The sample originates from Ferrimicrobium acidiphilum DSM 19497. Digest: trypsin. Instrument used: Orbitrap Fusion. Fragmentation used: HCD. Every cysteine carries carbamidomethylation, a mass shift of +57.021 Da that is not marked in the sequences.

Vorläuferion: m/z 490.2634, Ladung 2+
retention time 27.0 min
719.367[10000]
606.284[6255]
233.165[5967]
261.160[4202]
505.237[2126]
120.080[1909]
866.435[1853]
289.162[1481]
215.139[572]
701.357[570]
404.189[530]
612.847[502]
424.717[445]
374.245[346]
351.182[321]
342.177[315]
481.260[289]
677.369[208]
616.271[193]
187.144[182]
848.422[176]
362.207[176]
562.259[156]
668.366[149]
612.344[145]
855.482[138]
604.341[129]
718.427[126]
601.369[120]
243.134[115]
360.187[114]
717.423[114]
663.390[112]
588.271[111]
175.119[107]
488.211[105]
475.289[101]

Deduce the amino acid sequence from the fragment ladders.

Given a precursor m/z of 490.2634 and a charge of 2+, the neutral mass equals 978.512 Da.

y series, read from the C-terminus, beginning at water plus a proton (19.018):
y1 175.119: +156.101 = R
y? 289.162: +114.043 = a gap consistent with N, or G + G
y? 404.189: +115.027 = D
y? 505.237: +101.048 = T
y? 606.284: +101.047 = T
y? 719.367: +113.083 = L/I
y? 866.435: +147.068 = F
The whole peptide (MH+) lies 113.08 above the last y ion, matching L/I

b ladder, starting at 1.007 for a proton, read from the N-terminus:
b2 261.160: +260.153 = perhaps F + L/I (order unknown)
b3 374.245: +113.085 = L/I
b4 475.289: +101.044 = T

Partial sequence: LFLTTD[gap 114.043]R. Each L may be isoleucine.

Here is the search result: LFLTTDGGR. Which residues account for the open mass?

The gap of 114.043 is GG, calculated 114.043.
The peptide's calculated mass is 978.513 Da.

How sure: 99%
Assigned peaks: 120.08 -> imm F | 175.12 -> y1+ | 187.14 -> int. LT-CO | 215.14 -> int. LT | 233.17 -> a2+ | 261.16 -> b2+ | 289.16 -> y3+ | 351.18 -> y7-H2O++ | 360.19 -> y7++ | 362.21 -> int. FLT | 374.25 -> b3+ | 404.19 -> y4+ | 424.72 -> y8-H2O++ | 475.29 -> b4+ | 481.26 -> precursor-H2O++ | 488.21 -> y5-NH3+ | 505.24 -> y5+ | 588.27 -> y6-H2O+ | 606.28 -> y6+ | 701.36 -> y7-H2O+ | 719.37 -> y7+ | 848.42 -> y8-H2O+ | 866.44 -> y8+